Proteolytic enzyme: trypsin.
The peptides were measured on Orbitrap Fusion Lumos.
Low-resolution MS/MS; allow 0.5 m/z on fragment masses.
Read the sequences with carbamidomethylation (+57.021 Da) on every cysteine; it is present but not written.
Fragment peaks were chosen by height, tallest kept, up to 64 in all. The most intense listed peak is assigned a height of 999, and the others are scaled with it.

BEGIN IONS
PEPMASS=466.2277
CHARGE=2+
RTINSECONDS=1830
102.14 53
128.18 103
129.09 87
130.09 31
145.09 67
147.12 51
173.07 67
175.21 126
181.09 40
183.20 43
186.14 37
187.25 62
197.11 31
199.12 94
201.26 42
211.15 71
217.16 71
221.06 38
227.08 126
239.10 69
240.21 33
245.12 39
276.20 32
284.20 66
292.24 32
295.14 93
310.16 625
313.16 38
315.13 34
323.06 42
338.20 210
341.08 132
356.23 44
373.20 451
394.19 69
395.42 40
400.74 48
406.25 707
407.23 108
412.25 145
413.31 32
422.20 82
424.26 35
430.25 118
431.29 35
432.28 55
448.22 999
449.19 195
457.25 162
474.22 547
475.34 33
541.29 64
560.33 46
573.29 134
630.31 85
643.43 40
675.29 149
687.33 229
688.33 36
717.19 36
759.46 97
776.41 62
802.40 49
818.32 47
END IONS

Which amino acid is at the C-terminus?
That is arginine (R).

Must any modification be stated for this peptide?
No, nothing to report.

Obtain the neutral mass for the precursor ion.
That works out to 930.441 Da: (m/z − 1.00728) × 2.

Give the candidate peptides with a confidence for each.
EDGGVTPTR, probability 0.99

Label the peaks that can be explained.
- y1+, 175.21
- b2-H2O+, 227.08
- b2+, 245.12
- y2+, 276.20
- b4-H2O+, 341.08
- y3-NH3+, 356.23
- y3+, 373.20
- y4+, 474.22
- y4+ iso1, 475.34
- y5+, 573.29
- y6+, 630.31
- y7+, 687.33
- y7+ iso1, 688.33
- y8+, 802.40

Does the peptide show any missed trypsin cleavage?
It has none.